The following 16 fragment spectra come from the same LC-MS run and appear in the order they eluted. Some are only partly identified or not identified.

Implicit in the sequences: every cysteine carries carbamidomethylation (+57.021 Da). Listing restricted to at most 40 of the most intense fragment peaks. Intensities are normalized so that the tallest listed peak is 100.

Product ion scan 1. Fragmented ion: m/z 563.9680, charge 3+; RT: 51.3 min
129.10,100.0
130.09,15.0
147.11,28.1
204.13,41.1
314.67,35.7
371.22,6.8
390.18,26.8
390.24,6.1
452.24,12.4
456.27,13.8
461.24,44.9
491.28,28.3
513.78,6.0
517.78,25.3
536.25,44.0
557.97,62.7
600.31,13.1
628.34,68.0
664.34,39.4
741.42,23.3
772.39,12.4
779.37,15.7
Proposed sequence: YRTDKN(+0.98)GIIHTSVGK (99%)
Mods: deamidation on N6
Elemental formula: C73H120N22O24
Observed mass: 1688.882 Da
Peak labels: y_1-H2O+ (129.10), y_1-NH3+ (130.09), y_1+ (147.11), y_2+ (204.13), y_6++ (314.67), y_7++ (371.22), b_6++ (390.18), y_4+ (390.24), y_9++ (456.27), y_5+ (491.28), y_10++ (513.78), b_4+ (536.25), precursor-H2O+++ (557.97), b_10++ (600.31), y_6+ (628.34), b_5+ (664.34), y_7+ (741.42), b_14++ (772.39), b_6+ (779.37)

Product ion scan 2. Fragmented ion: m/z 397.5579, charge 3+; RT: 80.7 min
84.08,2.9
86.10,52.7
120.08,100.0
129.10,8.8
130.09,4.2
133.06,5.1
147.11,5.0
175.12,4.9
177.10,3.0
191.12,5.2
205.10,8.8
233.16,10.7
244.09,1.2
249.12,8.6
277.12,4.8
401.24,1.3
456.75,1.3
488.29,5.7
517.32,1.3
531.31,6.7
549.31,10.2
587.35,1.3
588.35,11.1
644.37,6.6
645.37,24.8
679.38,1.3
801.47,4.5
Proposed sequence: no reliable match
Observed mass: 1189.652 Da

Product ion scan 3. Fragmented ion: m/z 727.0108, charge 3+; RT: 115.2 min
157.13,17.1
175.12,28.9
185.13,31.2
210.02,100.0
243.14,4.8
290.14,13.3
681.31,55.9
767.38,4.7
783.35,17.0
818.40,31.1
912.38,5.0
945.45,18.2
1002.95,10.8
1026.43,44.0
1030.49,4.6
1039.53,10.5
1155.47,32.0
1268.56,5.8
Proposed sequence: AMGRDDFSRIPN(+0.98)GTAGIEDR (90%)
Mods: deamidation on N12
Elemental formula: C89H143N29O33S
Observed mass: 2178.011 Da
Peak labels: y_1+ (175.12), y_2+ (290.14), b_12++ (681.31), y_14++ (767.38), y_8+ (818.40), b_18++ (945.45), b_19++ (1002.95), y_10+ (1030.49)

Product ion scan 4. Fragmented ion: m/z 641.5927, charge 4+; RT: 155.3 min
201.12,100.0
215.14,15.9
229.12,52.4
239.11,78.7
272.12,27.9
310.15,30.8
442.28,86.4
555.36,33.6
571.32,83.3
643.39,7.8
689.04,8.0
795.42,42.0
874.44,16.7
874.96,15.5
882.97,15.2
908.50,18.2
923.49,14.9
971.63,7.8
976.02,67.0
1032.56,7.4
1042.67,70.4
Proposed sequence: VEGDVISVQSLKDAN(+0.98)VINQHIQR (50%) or VEGDVISVQ(+0.98)SLKDANVINQHIQR (35%) or none of these (15%)
Observed mass: 2562.342 Da
Peak labels (best match): a_2+ (201.12), b_2+ (229.12), int GDV (272.12), y_6+ (795.42), y_15-NH3++ (874.44), y_15++ (882.97), y_7+ (908.50), y_16-H2O++ (923.49), y_17++ (976.02), y_18++ (1032.56)

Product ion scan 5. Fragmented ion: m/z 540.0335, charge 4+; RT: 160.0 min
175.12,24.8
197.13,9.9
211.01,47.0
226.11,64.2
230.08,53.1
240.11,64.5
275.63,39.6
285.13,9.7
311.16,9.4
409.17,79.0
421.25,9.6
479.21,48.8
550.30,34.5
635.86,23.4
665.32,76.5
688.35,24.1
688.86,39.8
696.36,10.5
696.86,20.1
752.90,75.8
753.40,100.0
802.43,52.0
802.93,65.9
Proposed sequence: HFGHAVVSRPM(+15.99)AAIDEVFR at M+2 (85%) or none of these (15%)
Mods: oxidation on M11
Elemental formula: C96H147N29O26S
Observed mass: 2156.105 Da (M+2 peak)
Peak labels: y_1+ (175.12), b_4++ (240.11), b_5++ (275.63), b_2+ (285.13), y_3+ (421.25), b_4+ (479.21), y_4+ (550.30), y_5+ (665.32)

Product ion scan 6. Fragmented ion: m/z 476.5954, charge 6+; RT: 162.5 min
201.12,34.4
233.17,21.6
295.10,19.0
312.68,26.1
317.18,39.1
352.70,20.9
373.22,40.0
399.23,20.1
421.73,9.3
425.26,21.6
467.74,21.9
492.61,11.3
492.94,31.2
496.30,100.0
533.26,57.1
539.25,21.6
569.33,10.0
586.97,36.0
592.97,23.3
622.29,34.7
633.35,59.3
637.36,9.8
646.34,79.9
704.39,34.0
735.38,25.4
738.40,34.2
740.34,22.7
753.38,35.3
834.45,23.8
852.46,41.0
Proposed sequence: LSHSNITVLINGESGTGKELVAHALHR at M+1 (85%) or LSHSNITVLIN(+0.98)GESGTGKELVAHALHR (5%)
Mods: none
Elemental formula: C123H205N39O39
Observed mass: 2853.529 Da (M+1 peak)
Peak labels (best match): b_2+ (201.12), y_5++ (317.18), y_6++ (352.70), y_3+ (425.26), y_14+++ (492.61), y_14+++ 13C (492.94), y_4+ (496.30), b_5+ (539.25), y_5+ (633.35), y_6+ (704.39), b_7-H2O+ (735.38), y_14++ (738.40), b_7+ (753.38), b_8-H2O+ (834.45), b_8+ (852.46)

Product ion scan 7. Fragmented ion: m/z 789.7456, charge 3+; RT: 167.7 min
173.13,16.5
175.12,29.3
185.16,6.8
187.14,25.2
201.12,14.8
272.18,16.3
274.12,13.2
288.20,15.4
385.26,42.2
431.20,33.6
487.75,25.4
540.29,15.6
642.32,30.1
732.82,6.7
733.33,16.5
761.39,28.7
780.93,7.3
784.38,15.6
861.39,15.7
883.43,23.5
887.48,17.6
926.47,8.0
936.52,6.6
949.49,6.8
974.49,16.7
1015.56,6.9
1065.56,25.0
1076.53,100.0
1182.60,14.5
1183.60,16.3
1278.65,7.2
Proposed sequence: FHHPENVLITTPANYVEDLR at M+2 (85%) or none of these (15%)
Mods: none
Elemental formula: C107H161N29O32
Observed mass: 2366.215 Da (M+2 peak)
Peak labels: y_1+ (175.12), y_2+ (288.20), b_7++ (431.20), b_8++ (487.75), b_7+ (861.39), b_8+ (974.49), y_9+ (1076.53), y_11+ (1278.65)

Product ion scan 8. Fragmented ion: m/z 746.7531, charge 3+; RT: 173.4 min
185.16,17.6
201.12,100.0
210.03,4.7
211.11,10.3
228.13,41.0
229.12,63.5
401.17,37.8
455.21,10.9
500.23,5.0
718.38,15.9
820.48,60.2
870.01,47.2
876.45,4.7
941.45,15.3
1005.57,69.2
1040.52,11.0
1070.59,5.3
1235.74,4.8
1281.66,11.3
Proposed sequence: VEGDVVGAYLHGN(+0.98)KIGAVVVLK (50%) or none of these (50%)
Observed mass: 2237.237 Da
Peak labels: a_2+ (201.12), b_2-H2O+ (211.11), int VGA (228.13), b_2+ (229.12), b_4+ (401.17), b_5+ (500.23), y_16++ (820.48), y_17++ (870.01), y_20++ (1005.57), y_12+ (1235.74)

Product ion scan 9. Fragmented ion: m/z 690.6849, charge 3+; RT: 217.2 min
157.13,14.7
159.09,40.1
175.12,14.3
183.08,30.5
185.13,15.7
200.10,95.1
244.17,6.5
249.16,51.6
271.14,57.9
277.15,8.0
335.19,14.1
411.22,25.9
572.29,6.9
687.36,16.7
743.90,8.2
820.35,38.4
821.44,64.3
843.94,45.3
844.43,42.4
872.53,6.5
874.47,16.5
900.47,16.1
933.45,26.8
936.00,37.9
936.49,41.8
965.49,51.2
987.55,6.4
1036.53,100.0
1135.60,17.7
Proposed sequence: YLWDQNIVAGSPFEISTK at M+2 (90%)
Mods: none
Elemental formula: C96H142N22O29
Observed mass: 2069.033 Da (M+2 peak)
Peak labels: y_3-H2O++ (159.09), a_2+ (249.16), b_2+ (277.15), y_3+ (335.19), y_7++ (411.22), b_6+ (820.35), y_7+ (821.44), b_7+ (933.45), y_9+ (965.49), y_10+ (1036.53), y_11+ (1135.60)

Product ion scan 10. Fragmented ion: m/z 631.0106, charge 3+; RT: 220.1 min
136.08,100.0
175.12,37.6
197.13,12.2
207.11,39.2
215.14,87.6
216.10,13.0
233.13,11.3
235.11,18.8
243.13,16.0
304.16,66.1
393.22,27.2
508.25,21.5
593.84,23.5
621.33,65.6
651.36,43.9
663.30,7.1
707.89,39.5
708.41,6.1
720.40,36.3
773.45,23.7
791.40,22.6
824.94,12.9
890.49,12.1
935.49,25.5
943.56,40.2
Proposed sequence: ELSFLN(+0.98)SGVGILLKDER (98%)
Mods: deamidation on N6
Elemental formula: C84H139N21O28
Observed mass: 1890.010 Da
Peak labels: y_1+ (175.12), int SF-CO (207.11), a_2+ (215.14), int SF (235.11), b_2+ (243.13), y_2+ (304.16), y_11++ (593.84), y_12++ (651.36), y_13++ (707.89), y_6+ (773.45), y_15++ (824.94), y_8+ (943.56)

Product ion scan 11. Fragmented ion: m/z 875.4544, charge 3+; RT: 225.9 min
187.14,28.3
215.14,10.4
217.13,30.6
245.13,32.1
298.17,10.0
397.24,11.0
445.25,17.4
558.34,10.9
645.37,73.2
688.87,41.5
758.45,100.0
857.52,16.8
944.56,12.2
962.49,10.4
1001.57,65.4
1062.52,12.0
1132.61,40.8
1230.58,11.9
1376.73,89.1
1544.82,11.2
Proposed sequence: TITVGAFDEQP(+15.99)APFMGSVISLQAAR at M+2 (80%) or TITVGAFDEQPAPFM(+15.99)GSVISLQAAR at M+2 (10%)
Observed mass: 2623.341 Da (M+2 peak)
Peak labels (best match): a_2+ (187.14), b_2+ (215.14), int PF-CO (217.13), int PF (245.13), b_3-H2O+ (298.17), b_4-H2O+ (397.24), y_4+ (445.25), y_5+ (558.34), y_6+ (645.37), y_13++ (688.87), y_7+ (758.45), y_8+ (857.52), y_9+ (944.56), y_10+ (1001.57), b_10+ (1062.52), y_11+ (1132.61), y_13+ (1376.73)

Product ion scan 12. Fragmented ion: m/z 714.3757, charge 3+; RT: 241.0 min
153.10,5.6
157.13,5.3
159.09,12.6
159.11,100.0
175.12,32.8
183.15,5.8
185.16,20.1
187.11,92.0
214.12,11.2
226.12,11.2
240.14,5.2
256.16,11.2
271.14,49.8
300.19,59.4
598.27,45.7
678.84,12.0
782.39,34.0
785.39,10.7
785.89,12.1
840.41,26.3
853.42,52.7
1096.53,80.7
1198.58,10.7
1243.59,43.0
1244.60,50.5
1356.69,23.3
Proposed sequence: SVLAAQAAALFGWAALGHNDR at M+2 (95%)
Mods: none
Elemental formula: C96H147N29O27
Observed mass: 2140.105 Da (M+2 peak)
Peak labels: imm(W) (159.09), a_2+ (159.11), y_1+ (175.12), b_2+ (187.11), int AAA (214.12), int LAA (256.16), int AAQ (271.14), b_3+ (300.19), y_5+ (598.27), y_12++ (678.84), y_7+ (782.39), y_15++ (785.39), y_15++ 13C (785.89), y_16-H2O++ (840.41), y_8+ (853.42), y_10+ (1096.53), y_11+ (1243.59), y_11+ 13C (1244.60), y_12+ (1356.69)

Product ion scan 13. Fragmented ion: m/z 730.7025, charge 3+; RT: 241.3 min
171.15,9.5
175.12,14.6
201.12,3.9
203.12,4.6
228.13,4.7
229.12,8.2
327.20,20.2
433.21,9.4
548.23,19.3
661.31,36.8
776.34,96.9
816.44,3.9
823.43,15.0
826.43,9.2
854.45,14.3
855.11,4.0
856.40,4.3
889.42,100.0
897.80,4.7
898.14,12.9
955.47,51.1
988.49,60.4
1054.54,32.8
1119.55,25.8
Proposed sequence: VVQVGDEVEVM(+15.99)VLDIDEER at M+1 (90%)
Mods: oxidation on M11
Elemental formula: C92H153N23O36S
Observed mass: 2189.086 Da (M+1 peak)
Peak labels: a_2+ (171.15), y_1+ (175.12), int EV-CO (201.12), int VQ (228.13), int EV (229.12), b_3+ (327.20), y_3+ (433.21), y_4+ (548.23), y_5+ (661.31), y_6+ (776.34), b_8+ (826.43), y_7+ (889.42), b_9+ (955.47), y_8+ (988.49), b_10+ (1054.54)

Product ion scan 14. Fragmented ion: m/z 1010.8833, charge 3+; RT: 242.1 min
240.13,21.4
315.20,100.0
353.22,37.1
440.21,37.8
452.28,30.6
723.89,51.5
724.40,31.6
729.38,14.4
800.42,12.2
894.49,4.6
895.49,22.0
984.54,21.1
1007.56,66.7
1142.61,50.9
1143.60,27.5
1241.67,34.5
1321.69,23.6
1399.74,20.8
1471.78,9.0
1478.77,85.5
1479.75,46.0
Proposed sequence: AAMHKELLLPNLDIASAVSAALADEAVPAK at M+1 (85%) or none of these (15%)
Mods: none
Elemental formula: C134H225N35O42S
Observed mass: 3029.628 Da (M+1 peak)
Peak labels: y_3+ (315.20), int PNLD (440.21), b_13++ (723.89), y_7+ (729.38), y_8+ (800.42), b_8+ (894.49), y_9-H2O+ (895.49), y_10+ (984.54), b_9+ (1007.56), y_12+ (1142.61), y_13+ (1241.67), y_15+ (1399.74)

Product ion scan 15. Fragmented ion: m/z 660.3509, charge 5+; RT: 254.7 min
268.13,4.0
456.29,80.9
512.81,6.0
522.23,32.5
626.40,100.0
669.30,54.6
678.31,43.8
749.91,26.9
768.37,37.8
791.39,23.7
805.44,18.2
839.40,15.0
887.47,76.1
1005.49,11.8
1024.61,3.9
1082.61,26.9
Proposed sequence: HESPAFVAQAMADNLDKLAVYPSTLGLPALR at M+2 (65%) or HESPAFVAQAMADNLDKLAVYPSTIGLPALR at M+2 (25%)
Observed mass: 3296.718 Da (M+2 peak)
Peak labels (best match): y_4+ (456.29), y_10++ (512.81), b_5+ (522.23), y_6+ (626.40), b_6+ (669.30), b_13++ (678.31), b_7+ (768.37), b_8+ (839.40), b_19++ (1005.49), y_10+ (1024.61)

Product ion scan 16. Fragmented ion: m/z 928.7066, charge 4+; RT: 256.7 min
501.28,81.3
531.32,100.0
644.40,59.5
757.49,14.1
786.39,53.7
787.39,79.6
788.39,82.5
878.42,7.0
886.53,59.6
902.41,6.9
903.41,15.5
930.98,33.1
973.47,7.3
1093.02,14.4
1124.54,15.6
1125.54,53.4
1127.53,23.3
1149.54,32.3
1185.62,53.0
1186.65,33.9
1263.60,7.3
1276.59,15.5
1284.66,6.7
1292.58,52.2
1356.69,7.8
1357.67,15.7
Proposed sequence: LDSDMSALSDLGSSTQQLWCGKDTNIELLTAALR at M+2 (55%) or none of these (45%)
Observed mass: 3710.797 Da (M+2 peak)
Peak labels: y_5+ (531.32), y_6+ (644.40), y_7+ (757.49), y_8+ (886.53), y_16++ (930.98), b_13+ (1292.58)

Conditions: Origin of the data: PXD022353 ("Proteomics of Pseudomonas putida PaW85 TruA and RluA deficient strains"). Species: Pseudomonas putida KT2440. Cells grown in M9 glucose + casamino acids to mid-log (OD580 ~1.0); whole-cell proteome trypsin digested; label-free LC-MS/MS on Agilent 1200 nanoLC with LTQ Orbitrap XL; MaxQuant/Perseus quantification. Protein cleavage by trypsin. MS instrument: LTQ Orbitrap XL.